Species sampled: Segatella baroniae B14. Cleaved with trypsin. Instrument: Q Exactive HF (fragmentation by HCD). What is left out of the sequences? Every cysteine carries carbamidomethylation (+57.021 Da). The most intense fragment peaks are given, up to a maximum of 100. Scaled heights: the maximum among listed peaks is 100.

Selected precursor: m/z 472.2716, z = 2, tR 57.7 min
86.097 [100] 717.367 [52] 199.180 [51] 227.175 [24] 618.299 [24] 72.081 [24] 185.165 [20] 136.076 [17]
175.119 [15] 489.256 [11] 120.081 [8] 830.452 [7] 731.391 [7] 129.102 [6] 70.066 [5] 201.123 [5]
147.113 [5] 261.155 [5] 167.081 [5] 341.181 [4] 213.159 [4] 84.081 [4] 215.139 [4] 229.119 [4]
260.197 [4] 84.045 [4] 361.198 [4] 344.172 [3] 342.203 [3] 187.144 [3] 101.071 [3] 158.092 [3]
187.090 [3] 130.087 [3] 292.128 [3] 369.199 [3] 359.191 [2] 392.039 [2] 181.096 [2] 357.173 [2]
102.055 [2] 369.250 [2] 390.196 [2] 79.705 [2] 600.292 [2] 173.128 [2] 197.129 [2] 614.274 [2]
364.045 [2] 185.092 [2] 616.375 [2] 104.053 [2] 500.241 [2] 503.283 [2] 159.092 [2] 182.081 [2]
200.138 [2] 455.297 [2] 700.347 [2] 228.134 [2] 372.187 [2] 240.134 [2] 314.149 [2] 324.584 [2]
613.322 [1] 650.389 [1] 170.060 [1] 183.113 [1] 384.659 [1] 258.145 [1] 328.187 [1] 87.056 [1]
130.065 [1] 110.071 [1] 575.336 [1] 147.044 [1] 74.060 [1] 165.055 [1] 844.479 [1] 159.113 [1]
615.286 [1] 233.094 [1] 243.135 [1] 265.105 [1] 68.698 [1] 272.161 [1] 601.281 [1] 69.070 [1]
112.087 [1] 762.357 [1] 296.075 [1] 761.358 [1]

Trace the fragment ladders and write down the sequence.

Precursor m/z = 472.2716, charge = 2+, neutral mass = 942.529 Da.

y ions read from the C-terminal end; the starting point is water plus a proton (19.018):
y1 175.119: +156.101 = R
y2 361.198: +186.079 = W
y3 489.256: +128.058 = Q
y4 618.299: +129.043 = E
y5 717.367: +99.068 = V
y6 830.452: +113.085 = L/I
From the last y ion to the intact peptide (MH+): 113.08 = L/I

LLVEQWR matches; calculated mass 942.529 Da. The masses do not tell L from I, so that choice is not read from the ladders.

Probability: 99%
Assigned peaks:
72.081: immonium V
84.045: immonium E-H2O
86.097: immonium L/I
101.071: immonium Q
102.055: immonium E
112.087: immonium R-NH3
158.092: y1-NH3
159.092: immonium W
175.119: y1
185.165: LV-CO internal
199.180: a2
201.123: VE-CO internal
213.159: LV internal
227.175: b2
229.119: VE internal
342.203: LVE internal
344.172: y2-NH3
359.191: y5++
361.198: y2
489.256: y3
600.292: y4-H2O
618.299: y4
717.367: y5
830.452: y6